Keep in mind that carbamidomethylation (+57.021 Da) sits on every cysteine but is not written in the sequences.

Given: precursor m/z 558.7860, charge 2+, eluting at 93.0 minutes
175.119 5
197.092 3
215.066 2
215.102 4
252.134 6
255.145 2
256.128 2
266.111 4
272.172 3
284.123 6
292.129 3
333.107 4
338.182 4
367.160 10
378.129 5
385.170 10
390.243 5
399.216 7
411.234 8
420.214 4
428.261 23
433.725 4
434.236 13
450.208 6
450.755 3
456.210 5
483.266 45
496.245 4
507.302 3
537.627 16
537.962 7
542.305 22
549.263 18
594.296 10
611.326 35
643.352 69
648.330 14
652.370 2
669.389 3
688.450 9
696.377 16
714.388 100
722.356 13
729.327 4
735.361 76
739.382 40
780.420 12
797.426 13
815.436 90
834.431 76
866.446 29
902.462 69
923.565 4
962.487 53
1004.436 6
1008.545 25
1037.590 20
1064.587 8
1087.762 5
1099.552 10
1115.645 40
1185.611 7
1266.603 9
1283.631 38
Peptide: [+42.0106]-ATSTATNPGVR
Match probability: 99%
Modifications: acetylation on the N-terminus
Elemental formula: C45H77N15O18
Calculated mass: 1115.5571 Da
Explained intensity: 38%
Bonds covered: 7 of 10
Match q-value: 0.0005
Protein match: Anaphase-promoting complex subunit 4 WD40 domain-containing protein (LOC112294609, A0A7I4BC93)
What each peak is:
y7: 714.39
y8: 815.44
y9: 902.46
y6: 643.35
y4: 428.26
y5: 542.31
y7-H2O: 696.38
y8-H2O: 797.43
b4-H2O: 385.17
y4-NH3: 411.23
y8-H2O++: 399.22
b3-H2O: 284.12
b5-H2O: 456.21
y1: 175.12
b2: 215.10
b2-H2O: 197.09

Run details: The material is from Physcomitrium patens. Protease: trypsin. For these measurements the instrument was LTQ Orbitrap Velos.